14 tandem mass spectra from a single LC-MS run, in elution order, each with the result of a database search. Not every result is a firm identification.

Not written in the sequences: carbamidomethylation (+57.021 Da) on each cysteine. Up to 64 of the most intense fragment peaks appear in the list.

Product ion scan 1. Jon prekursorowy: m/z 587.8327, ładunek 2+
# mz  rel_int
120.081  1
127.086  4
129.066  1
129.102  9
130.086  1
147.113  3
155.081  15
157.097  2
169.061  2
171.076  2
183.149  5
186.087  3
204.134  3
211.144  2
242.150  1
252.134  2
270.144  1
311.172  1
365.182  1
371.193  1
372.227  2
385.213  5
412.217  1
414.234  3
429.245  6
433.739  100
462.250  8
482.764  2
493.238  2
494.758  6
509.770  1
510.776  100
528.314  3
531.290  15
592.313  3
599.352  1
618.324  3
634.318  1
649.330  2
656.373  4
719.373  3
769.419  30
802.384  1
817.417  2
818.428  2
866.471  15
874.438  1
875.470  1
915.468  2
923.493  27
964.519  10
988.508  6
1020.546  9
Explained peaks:
- 147.113: y1 +K
- 964.519: y8
- 482.764: y8²⁺
- 531.290: y9²⁺ +P
- 211.144: b2 +LP
- 802.384: b7
- 915.468: b8 +L
- 129.102: y1-H2O
- 130.086: y1-NH3
- 183.149: a2
Rank 1: LPPNHQDLLK
Est. probability: 90%
Elemental formula: C53H87N15O15; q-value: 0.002

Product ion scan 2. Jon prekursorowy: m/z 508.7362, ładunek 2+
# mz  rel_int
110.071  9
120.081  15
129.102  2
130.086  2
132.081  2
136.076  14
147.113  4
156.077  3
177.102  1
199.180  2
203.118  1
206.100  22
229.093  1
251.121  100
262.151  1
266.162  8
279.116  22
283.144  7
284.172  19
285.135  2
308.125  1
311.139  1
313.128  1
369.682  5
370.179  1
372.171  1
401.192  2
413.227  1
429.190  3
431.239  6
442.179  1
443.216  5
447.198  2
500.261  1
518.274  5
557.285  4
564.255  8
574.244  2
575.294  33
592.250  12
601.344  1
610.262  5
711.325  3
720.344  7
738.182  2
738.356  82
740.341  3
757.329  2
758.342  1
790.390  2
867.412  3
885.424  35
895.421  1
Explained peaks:
- 147.113: y1 +K
- 284.172: y2 +H
- 431.239: y3 +F
- 518.274: y4 +S
- 575.294: y5 +G
- 738.356: y6 +Y
- 369.682: y6²⁺
- 885.424: y7 +F
- 443.216: y7²⁺
- 279.116: b2 +MF
- 442.179: b3 +Y
- 129.102: y1-H2O
- 130.086: y1-NH3
- 266.162: y2-H2O
- 413.227: y3-H2O
- 500.261: y4-H2O
- 557.285: y5-H2O
- 720.344: y6-H2O
- 867.412: y7-H2O
- 251.121: a2
- 283.144: int. FY-CO
- 285.135: int. FH
- 308.125: int. YGS
- 311.139: int. FY
- 429.190: int. GSFH
- 110.071: Imm-H
- 120.081: Imm-F
- 136.076: Imm-Y
Rank 1: MFYGSFHK
Est. probability: 99%
Elemental formula: C49H65N11O11S; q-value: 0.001

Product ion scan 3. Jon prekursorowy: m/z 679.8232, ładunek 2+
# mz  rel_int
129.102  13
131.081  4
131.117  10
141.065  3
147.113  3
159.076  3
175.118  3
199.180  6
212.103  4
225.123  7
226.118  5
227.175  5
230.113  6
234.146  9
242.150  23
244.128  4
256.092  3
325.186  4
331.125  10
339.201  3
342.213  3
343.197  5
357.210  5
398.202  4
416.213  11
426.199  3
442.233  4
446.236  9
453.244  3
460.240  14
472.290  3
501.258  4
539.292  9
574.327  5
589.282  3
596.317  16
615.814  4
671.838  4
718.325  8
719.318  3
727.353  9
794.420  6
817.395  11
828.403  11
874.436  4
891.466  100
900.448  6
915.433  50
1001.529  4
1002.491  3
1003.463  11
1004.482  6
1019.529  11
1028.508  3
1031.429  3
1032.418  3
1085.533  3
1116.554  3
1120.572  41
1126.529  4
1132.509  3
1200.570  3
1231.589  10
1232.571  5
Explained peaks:
- 175.118: y1 +R
- 442.233: y4 +P[+15.9949]GP
- 539.292: y5 +P
- 596.317: y6 +G
- 727.353: y7 +M
- 828.403: y8 +T
- 915.433: y9 +S
- 1028.508: y10 +I
- 1085.533: y11 +G
- 1200.570: y12 +D
- 159.076: b2 +GT
- 331.125: b4 +DG
- 141.065: b2-H2O
- 256.092: b3-H2O
- 426.199: b5-H2O
- 131.081: a2
Rank 1: GTDGISTMGPP[+15.9949]GPR
Est. probability: 90%
Not ruled out: GTDGISTMGPPGP[+15.9949]R (5%)
Localization is not certain.
Elemental formula: C55H91N17O21S

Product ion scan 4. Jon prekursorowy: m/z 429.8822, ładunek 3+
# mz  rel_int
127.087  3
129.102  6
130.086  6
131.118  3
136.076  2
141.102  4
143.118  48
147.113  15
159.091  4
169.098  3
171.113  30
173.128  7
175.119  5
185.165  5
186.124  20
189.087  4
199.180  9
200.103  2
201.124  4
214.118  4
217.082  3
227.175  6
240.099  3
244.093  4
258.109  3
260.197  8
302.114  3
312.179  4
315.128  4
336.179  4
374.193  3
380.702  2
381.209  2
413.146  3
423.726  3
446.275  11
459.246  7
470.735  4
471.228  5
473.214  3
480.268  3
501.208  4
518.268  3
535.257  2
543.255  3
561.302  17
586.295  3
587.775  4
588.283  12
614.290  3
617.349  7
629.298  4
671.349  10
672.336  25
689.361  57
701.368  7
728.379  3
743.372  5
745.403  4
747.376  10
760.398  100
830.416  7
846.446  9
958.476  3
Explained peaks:
- 175.119: y1 +R
- 312.179: y2 +H
- 459.246: y3 +F
- 588.283: y4 +E
- 701.368: y5 +L
- 830.416: y6 +E
- 958.476: y7 +Q
- 587.775: y9²⁺ +SE
- 201.124: b2 +LS
- 470.735: y7-H2O²⁺
- 471.228: y7-NH3²⁺
- 535.257: y8-H2O²⁺
- 173.128: a2
Rank 1: LSEQELEFHR
Est. probability: 90%
Elemental formula: C56H86N16O19; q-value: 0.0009

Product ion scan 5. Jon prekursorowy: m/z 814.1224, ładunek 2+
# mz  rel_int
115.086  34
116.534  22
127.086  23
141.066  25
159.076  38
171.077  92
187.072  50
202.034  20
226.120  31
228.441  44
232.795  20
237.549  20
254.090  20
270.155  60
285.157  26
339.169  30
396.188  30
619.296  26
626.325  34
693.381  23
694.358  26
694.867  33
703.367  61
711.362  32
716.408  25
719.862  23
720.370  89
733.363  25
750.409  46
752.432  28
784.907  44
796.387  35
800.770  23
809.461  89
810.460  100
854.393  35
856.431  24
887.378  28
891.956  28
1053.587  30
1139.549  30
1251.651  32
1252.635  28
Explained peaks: no assignments
Rank 1: none found

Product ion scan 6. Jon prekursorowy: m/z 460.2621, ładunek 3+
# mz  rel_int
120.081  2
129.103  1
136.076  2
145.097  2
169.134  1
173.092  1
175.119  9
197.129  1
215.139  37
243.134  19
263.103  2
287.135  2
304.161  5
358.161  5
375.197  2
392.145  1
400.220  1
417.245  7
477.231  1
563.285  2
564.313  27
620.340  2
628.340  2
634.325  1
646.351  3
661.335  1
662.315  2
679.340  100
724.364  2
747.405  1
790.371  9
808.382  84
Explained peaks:
- 175.119: y1 +R
- 304.161: y2 +E
- 375.197: y3 +A
- 646.351: y6 +GTI
- 620.340: b5
- 287.135: y2-NH3
- 628.340: y6-H2O
- 136.076: Imm-Y
Rank 1: KLSQYLGTIAER
Est. probability: 90%
Elemental formula: C61H103N17O19; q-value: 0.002
Probable second peptide in the scan: IEDFLER, 2+, precursor 461.24. Ions: b2 243.134, b3 358.161, y3 417.245, y4 564.313, y5 679.340, y6 808.382

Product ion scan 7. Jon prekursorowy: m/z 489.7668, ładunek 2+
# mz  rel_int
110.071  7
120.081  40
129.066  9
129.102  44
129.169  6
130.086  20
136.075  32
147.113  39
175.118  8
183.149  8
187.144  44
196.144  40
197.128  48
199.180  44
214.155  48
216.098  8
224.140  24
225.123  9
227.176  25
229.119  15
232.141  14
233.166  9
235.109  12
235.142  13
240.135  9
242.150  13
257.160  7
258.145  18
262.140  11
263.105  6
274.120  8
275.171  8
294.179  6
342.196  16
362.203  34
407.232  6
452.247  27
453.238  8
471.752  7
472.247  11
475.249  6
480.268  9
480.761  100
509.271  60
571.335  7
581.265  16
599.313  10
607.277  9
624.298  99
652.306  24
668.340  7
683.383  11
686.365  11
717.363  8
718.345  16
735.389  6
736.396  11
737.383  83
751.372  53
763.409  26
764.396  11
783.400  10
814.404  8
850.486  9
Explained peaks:
- 147.113: y1 +K
- 275.171: y2 +Q
- 362.203: y3 +S
- 509.271: y4 +F
- 624.298: y5 +D
- 737.383: y6 +L
- 242.150: b2 +QL
- 129.102: y1-H2O
- 130.086: y1-NH3
- 257.160: y2-H2O
- 258.145: y2-NH3
- 607.277: y5-NH3
- 224.140: b2-H2O
- 225.123: b2-NH3
- 452.247: b4-H2O
- 453.238: b4-NH3
- 599.313: b5-H2O
- 814.404: b7-H2O
- 214.155: a2
- 480.761: precursor-H2O²⁺
- 199.180: int. LL-CO
- 216.098: int. SQ
- 227.176: int. LL
- 229.119: int. LD
- 235.109: int. FS
- 263.105: int. DF
- 120.081: Imm-F
Rank 1: QLLDFSQK
Est. probability: 98%
Elemental formula: C44H71N11O14; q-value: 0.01

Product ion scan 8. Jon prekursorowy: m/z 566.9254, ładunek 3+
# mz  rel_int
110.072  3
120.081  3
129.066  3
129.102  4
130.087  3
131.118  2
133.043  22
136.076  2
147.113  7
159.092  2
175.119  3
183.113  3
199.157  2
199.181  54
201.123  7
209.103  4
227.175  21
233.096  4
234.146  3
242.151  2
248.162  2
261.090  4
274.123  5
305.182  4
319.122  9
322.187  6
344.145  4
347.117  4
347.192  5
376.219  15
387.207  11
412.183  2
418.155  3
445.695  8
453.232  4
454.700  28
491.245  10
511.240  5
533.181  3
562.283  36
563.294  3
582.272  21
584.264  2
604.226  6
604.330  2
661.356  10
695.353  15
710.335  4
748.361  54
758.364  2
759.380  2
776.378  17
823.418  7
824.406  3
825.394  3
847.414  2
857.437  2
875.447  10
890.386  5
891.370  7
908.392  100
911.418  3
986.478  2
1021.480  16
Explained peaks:
- 147.113: y1 +K
- 234.146: y2 +S
- 563.294: y5 +ETV
- 710.335: y6 +M[+15.9949]
- 911.418: y8 +SN
- 261.090: b2 +ME
- 604.226: b5 +IDD
- 129.102: y1-H2O
- 130.087: y1-NH3
- 847.414: y8-CH4SO
- 233.096: a2
Rank 1: MEIDDLASNM[+15.9949]ETVSK
Est. probability: 90%
Elemental formula: C68H115N17O29S2; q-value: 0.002
Probable second peptide in the scan: LLCWADAGTK, 2+, precursor 567.79. Ions: b2 227.175, y2 248.162, y3 305.182, y4 376.219, b3 387.207, y5 491.245, y6 562.283, y7 748.361, y8 908.392, y9 1021.480

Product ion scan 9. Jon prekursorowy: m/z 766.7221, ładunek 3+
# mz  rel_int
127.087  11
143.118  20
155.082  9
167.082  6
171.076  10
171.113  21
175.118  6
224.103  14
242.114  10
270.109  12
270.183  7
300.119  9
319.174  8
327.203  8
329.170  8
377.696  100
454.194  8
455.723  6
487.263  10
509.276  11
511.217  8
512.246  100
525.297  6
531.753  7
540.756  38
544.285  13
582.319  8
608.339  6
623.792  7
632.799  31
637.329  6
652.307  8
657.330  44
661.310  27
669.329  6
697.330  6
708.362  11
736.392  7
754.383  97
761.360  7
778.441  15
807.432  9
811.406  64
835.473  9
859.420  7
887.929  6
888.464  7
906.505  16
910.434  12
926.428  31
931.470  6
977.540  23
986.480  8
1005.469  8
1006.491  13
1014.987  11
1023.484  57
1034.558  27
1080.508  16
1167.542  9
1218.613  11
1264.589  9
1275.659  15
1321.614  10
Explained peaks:
- 175.118: y1 +R
- 906.505: y7
- 977.540: y8 +A
- 171.113: b2 +GL
- 1321.614: b13
- 143.118: a2
Rank 1: GLNM[+15.9949]AATFLGNNTAIQELFTR
Est. probability: 60%

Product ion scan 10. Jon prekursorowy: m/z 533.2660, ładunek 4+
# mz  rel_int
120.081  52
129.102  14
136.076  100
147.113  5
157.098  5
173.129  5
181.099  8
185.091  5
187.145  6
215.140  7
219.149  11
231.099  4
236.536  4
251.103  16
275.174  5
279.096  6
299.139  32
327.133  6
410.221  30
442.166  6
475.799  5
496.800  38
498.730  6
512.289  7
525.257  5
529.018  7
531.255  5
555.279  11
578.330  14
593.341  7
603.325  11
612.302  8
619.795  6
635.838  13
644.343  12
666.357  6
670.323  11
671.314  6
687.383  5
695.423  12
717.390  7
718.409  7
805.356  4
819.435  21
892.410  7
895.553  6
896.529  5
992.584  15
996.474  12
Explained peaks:
- 147.113: y1 +K
- 996.474: y8
- 498.730: y8²⁺
- 555.279: y9²⁺ +L
- 619.795: y10²⁺ +E
- 670.323: y11²⁺ +T
- 531.255: b4
- 644.343: b5 +L
- 603.325: b10²⁺
- 129.102: y1-H2O
- 529.018: precursor-NH3⁴⁺
- 120.081: Imm-F
- 136.076: Imm-Y
Rank 1: KCLELFTELAEDKENYK
Est. probability: 99%
Elemental formula: C94H148N22O32S; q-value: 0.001

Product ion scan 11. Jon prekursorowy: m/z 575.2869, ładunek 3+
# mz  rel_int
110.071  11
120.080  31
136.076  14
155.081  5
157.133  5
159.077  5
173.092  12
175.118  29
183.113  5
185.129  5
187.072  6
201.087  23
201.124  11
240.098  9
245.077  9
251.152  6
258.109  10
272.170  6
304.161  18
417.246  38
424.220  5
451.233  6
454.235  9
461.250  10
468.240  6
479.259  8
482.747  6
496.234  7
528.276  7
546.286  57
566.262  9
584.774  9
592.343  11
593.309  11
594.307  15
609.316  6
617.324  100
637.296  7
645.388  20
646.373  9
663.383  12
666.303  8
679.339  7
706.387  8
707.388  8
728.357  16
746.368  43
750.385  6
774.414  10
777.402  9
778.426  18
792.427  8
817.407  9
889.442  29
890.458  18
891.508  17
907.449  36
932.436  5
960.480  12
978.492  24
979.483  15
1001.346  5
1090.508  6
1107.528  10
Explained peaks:
- 175.118: y1 +R
- 304.161: y2 +E
- 417.246: y3 +L
- 546.286: y4 +E
- 617.324: y5 +A
- 746.368: y6 +E
- 817.407: y7 +A
- 932.436: y8 +D
- 479.259: b4
- 592.343: b5 +L
- 663.383: b6 +A
- 792.427: b7 +E
- 907.449: b8 +D
- 454.235: b8²⁺
- 978.492: b9 +A
- 1107.528: b10 +E
- 528.276: y4-H2O
- 728.357: y6-H2O
- 461.250: b4-H2O
- 774.414: b7-H2O
- 889.442: b8-H2O
- 960.480: b9-H2O
- 201.124: a2
- 157.133: int. LA-CO
- 159.077: int. DA-CO
- 173.092: int. AE-CO
- 185.129: int. LA
- 187.072: int. DA
- 201.087: int. AE
- 245.077: int. ED
- 251.152: int. IH
- 451.233: int. HLAE
- 110.071: Imm-H
Rank 1: EVIHLAEDAEAELER
Est. probability: 99%
Elemental formula: C73H118N20O28; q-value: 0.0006

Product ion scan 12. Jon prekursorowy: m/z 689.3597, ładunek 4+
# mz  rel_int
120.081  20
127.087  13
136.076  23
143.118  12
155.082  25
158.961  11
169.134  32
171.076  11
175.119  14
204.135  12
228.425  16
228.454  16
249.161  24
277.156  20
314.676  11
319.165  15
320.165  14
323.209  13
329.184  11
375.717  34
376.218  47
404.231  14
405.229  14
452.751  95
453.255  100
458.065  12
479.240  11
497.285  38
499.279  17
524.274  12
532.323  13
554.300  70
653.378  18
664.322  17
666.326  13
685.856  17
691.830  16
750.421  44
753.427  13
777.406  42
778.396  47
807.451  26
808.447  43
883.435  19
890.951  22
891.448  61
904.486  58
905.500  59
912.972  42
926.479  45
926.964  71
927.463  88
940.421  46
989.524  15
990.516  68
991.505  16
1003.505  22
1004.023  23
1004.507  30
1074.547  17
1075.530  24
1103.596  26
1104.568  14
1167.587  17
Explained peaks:
- 175.119: y1 +R
- 497.285: y5
- 554.300: y6 +G
- 653.378: y7 +V
- 750.421: y8 +P
- 375.717: y8²⁺
- 807.451: y9 +G
- 404.231: y9²⁺
- 904.486: y10 +P
- 452.751: y10²⁺
- 989.524: y22²⁺
- 479.240: b5
- 664.322: b7 +QG
- 777.406: b8 +L
- 453.255: y10²⁺+i
Rank 1: GHNGLQGLPGLAGLHGDQGAPGPVGPAGPR
Est. probability: 90%
Elemental formula: C119H188N40O36; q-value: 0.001

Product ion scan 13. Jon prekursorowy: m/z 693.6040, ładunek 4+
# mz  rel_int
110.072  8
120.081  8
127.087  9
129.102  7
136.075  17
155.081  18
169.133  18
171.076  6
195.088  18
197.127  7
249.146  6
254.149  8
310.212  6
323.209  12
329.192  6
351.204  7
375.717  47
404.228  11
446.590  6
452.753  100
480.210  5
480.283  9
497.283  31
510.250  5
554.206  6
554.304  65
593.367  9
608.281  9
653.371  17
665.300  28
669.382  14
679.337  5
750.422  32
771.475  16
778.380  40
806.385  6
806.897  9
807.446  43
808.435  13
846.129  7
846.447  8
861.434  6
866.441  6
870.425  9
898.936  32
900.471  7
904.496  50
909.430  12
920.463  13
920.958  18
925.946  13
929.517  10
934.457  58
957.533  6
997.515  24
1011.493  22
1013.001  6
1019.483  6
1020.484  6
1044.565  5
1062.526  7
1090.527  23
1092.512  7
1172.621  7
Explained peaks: no assignments
Rank 1: not identified

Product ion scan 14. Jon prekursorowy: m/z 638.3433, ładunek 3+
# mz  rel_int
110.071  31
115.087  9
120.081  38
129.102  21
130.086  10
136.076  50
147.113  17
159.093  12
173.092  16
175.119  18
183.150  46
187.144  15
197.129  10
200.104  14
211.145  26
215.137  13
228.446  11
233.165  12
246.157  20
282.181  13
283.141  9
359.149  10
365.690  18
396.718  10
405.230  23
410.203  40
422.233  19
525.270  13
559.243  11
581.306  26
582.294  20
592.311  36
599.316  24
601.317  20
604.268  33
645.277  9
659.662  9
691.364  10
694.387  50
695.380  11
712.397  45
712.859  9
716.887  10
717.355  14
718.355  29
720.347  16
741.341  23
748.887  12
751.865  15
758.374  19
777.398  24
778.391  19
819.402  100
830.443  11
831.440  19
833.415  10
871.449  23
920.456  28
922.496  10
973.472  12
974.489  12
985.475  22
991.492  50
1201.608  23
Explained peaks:
- 147.113: y1 +K
- 819.402: y7
- 410.203: y7²⁺
- 920.456: y8 +T
- 991.492: y9 +A
- 1201.608: y11 +PI
- 601.317: y11²⁺
- 200.104: b2 +QA
- 599.316: b7
- 712.397: b8 +L
- 129.102: y1-H2O
- 130.086: y1-NH3
- 973.472: y9-H2O
- 592.311: y11-H2O²⁺
- 283.141: b3-H2O
- 525.270: b6-NH3
- 581.306: b7-H2O
- 582.294: b7-NH3
- 694.387: b8-H2O
- 695.380: b8-NH3
- 173.092: int. AT
- 183.150: int. LP-CO
- 187.144: int. TL-CO
- 197.129: int. TL-H2O
- 211.145: int. LP
- 215.137: int. TL
- 282.181: int. PIA
Rank 1: QATLGAGLPIATPCTTVNK
Est. probability: 90%
Elemental formula: C82H141N23O27S; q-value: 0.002

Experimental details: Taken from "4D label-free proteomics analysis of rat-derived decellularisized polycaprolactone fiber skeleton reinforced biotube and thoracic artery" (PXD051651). Species: Rattus norvegicus. Decellularized scaffolds trypsin-digested; peptides separated on EASY-nLC 1000 nano-UHPLC, NSI ionization, analysed label-free (4D) on Orbitrap Exploris 480. Sample details: material: decellularized polycaprolactone fiber reinforced biotube. The digestion used trypsin. Dissociation method: HCD.